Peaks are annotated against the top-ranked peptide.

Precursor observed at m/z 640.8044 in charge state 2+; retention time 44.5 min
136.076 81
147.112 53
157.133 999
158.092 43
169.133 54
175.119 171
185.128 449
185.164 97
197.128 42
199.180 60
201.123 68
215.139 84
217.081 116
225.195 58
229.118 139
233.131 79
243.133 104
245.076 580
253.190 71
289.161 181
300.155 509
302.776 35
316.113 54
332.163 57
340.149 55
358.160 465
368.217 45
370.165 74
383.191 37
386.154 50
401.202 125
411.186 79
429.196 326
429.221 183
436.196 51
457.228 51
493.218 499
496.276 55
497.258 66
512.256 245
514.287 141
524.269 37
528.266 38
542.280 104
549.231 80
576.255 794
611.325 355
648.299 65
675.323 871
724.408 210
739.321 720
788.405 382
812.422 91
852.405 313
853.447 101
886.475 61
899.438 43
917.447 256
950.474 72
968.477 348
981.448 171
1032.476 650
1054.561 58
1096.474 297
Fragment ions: y1 +R 175.119, y3 +GG 289.161, y4 +M[Oxidation] 436.196, y5 +G 493.218, y7 +VM[Oxidation] 739.321, y7^2 370.165, y8 +L 852.405, y9 +E 981.448, y10 +D 1096.474, b2 +AL 185.128, b3 +D 300.155, b4 +E 429.196, b5 +L 542.280, y1-NH3 158.092, y5-CH4SO 429.221, y6-CH4SO 576.255, y7-CH4SO 675.323, y8-CH4SO 788.405, y9-CH4SO 917.447, y10-CH4SO 1032.476, b4-H2O 411.186, b5-H2O 524.269, a2 157.133, a4 401.202, a5 514.287, int(LDE-H2O) 340.149, int(LDE) 358.160, int(DELV) 457.228
Leading candidate: ALDELVM[Oxidation]GM[Oxidation]GGR
Reliability: confident
Theoretical neutral mass: 1279.5901 Da
Explained intensity: 70%
Bond coverage: 8 of 11
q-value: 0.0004
Neutral mass: 1279.594 Da

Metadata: Conditions of this sample: organism: Homo sapiens (ancient); material: dental calculus; extract: demineralized, SP3 protein extraction. The peptides come from proteins digested with trypsin. The mass spectrometer used for acquisition was Q Exactive.